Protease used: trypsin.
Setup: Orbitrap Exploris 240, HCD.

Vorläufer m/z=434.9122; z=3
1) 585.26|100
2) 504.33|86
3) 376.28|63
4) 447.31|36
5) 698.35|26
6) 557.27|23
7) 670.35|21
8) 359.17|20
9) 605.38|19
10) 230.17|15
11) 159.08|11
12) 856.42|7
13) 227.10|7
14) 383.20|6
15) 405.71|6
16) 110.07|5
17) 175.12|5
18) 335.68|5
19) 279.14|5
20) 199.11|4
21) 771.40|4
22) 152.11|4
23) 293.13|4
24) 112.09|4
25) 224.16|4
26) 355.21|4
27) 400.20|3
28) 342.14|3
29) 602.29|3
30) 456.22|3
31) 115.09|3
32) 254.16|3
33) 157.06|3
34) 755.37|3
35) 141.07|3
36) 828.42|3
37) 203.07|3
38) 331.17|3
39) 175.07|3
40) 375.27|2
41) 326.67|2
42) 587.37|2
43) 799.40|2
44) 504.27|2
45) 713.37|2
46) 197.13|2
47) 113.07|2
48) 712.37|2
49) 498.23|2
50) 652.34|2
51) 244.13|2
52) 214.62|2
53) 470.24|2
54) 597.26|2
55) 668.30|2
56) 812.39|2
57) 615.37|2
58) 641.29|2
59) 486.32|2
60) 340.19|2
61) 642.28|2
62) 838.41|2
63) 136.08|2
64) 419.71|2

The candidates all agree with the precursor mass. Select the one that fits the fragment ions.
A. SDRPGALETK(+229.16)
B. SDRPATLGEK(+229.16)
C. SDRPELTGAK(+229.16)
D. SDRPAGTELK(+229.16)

C.

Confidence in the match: 0.99
Peaks accounted for:
m/z 376.28: y1
m/z 447.31: y2
m/z 224.16: y2²⁺
m/z 504.33: y3
m/z 605.38: y4
m/z 203.07: b2
m/z 359.17: b3
m/z 456.22: b4
m/z 585.26: b5
m/z 293.13: b5²⁺
m/z 698.35: b6
m/z 799.40: b7
m/z 400.20: b7²⁺
m/z 856.42: b8
m/z 486.32: y3-H2O
m/z 587.37: y4-H2O
m/z 342.14: b3-NH3
m/z 838.41: b8-H2O
m/z 419.71: b8-H2O²⁺
m/z 175.07: a2
m/z 331.17: a3
m/z 557.27: a5
m/z 670.35: a6
m/z 771.40: a7
m/z 828.42: a8
m/z 141.07: TG-H2O internal
m/z 159.08: TG internal
m/z 199.11: PE-CO internal
m/z 227.10: PE internal
m/z 254.16: RP internal
m/z 340.19: PEL internal
m/z 383.20: RPE internal
m/z 498.23: DRPE internal
m/z 112.09: imm R-NH3
m/z 230.17: tag ion